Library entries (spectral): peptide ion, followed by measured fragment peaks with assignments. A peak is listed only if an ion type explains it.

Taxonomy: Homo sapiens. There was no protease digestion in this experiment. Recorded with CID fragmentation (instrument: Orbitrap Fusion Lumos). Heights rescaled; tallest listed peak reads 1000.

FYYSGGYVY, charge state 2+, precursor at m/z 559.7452
182.081:288 [y1];
281.149:134 [y2];
283.144:20 [a2];
311.140:16 [b2];
377.181:49 [GGYV internal];
444.212:83 [y3];
474.202:119 [b3];
501.234:17 [y4];
645.288:107 [y6];
675.277:97 [b6];
808.350:21 [y7];
838.342:194 [b7];
919.398:95 [b8-H2O];
937.409:1000 [b8]
Probability: 99%

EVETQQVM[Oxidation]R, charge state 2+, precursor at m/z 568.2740
322.154:190 [y2];
389.697:516 [y6²⁺];
421.222:210 [y3];
441.198:222 [b4-H2O];
549.286:1000 [y4];
587.265:184 [b5];
677.337:541 [y5];
697.308:226 [b6-H2O];
778.386:181 [y6]
Probability: 99%

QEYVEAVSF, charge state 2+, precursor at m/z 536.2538
166.086:93 [y1];
235.107:42 [y2-H2O];
253.118:556 [y2];
352.186:100 [y3];
405.213:15 [y4-H2O];
423.224:31 [y4];
503.213:28 [b4-NH3];
552.269:33 [y5];
649.283:35 [b5];
720.320:121 [b6];
819.389:1000 [b7];
888.407:39 [b8-H2O];
906.421:267 [b8]
Probability: 99%